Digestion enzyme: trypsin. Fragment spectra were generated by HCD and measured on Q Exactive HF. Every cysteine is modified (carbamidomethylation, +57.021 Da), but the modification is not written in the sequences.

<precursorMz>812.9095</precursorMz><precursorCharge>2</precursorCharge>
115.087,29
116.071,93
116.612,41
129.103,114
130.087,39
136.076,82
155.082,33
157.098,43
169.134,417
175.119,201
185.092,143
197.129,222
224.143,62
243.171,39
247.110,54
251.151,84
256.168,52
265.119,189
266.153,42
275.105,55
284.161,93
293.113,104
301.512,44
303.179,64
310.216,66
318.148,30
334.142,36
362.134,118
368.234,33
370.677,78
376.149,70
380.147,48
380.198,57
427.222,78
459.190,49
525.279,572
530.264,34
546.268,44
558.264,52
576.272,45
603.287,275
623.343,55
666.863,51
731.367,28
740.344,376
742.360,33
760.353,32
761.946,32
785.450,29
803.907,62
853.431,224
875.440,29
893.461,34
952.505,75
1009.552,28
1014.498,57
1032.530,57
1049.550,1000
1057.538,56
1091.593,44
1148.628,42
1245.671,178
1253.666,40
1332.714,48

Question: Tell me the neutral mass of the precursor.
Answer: Taking the proton mass 1.00728 off the m/z and then multiplying by 2 gives 1623.804 Da.

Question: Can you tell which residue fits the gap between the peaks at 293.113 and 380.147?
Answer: Difference 87.034, in line with serine (S) (residue mass 87.032).

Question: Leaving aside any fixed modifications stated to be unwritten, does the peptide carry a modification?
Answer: The answer is no.

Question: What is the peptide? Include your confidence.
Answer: EYSPVPVLHGGGQER
Reliability: confident
Not ruled out: none close

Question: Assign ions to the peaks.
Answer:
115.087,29 ?
116.071,93 ?
116.612,41 ?
129.103,114 ?
130.087,39 ?
136.076,82 immonium Y
155.082,33 ?
157.098,43 internal SP-CO
169.134,417 internal PV-CO
175.119,201 y1
185.092,143 internal SP
197.129,222 internal PV
224.143,62 ?
243.171,39 ?
247.110,54 ?
251.151,84 internal LH
256.168,52 ?
265.119,189 a2
266.153,42 internal SPV-H2O
275.105,55 b2-H2O
284.161,93 internal SPV
293.113,104 b2
301.512,44 ?
303.179,64 ?
310.216,66 internal PVL
318.148,30 ?
334.142,36 ?
362.134,118 b3-H2O
368.234,33 ?
370.677,78 y7++
376.149,70 ?
380.147,48 b3
380.198,57 ?
427.222,78 y8++
459.190,49 b4-H2O
525.279,572 y10++
530.264,34 ?
546.268,44 y5
558.264,52 b5-H2O
576.272,45 b5
603.287,275 y6
623.343,55 y12++
666.863,51 y13++
731.367,28 ?
740.344,376 y7
742.360,33 ?
760.353,32 ?
761.946,32 ?
785.450,29 ?
803.907,62 precursor-H2O++
853.431,224 y8
875.440,29 ?
893.461,34 ?
952.505,75 y9
1009.552,28 ?
1014.498,57 ?
1032.530,57 y10-NH3
1049.550,1000 y10
1057.538,56 ?
1091.593,44 ?
1148.628,42 y11
1245.671,178 y12
1253.666,40 ?
1332.714,48 y13

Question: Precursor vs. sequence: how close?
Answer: The theoretical m/z is 812.9075, which gives an error of +2.4 ppm.

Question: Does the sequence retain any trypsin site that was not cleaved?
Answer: None.

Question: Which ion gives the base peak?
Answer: The peak at m/z 1049.550 is assigned to y10, which represents the last 10 residues (PVLHGGGQER), charge 1+.

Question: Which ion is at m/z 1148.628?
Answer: m/z 1148.628 is due to y11, that is, the last 11 residues (VPVLHGGGQER), charge 1+.